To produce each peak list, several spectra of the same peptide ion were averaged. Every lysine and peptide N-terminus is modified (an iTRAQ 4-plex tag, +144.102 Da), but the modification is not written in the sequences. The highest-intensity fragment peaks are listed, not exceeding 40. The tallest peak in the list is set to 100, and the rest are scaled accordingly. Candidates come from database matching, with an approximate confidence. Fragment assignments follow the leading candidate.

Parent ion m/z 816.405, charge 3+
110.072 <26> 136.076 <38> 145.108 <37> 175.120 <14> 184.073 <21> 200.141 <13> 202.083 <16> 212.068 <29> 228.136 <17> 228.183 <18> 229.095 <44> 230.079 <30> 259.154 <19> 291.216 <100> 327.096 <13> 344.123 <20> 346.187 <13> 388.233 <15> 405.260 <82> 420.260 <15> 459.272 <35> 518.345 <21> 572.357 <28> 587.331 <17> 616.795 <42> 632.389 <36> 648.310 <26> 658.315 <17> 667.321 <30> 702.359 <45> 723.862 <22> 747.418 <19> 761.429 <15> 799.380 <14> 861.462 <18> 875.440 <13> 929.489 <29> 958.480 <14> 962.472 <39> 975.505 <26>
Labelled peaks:
291.216	y1+ +K
405.260	y2+ +N
518.345	y3+ +I
632.389	y4+ +N
747.418	y5+ +D
861.462	y6+ +N
975.505	y7+ +N
587.331	b4+
702.359	b5+ +D
929.489	b7+ +NI
388.233	y2-NH3+
958.480	y7-NH3+
799.380	b6-NH3+
200.141	internal NI-CO
202.083	internal ND-CO
228.136	internal NI
229.095	internal NN
230.079	internal ND
344.123	internal NDN
145.108	tag ion
Peptide call: INTNDNINNDSLNNDNINK
Estimated confidence: very high, 99%
Could also be: none close
Mods: only the fixed ones; Theoretical neutral mass: 2446.1928 Da

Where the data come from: Sample from Plasmodium falciparum. The peptide ions were fragmented by HCD.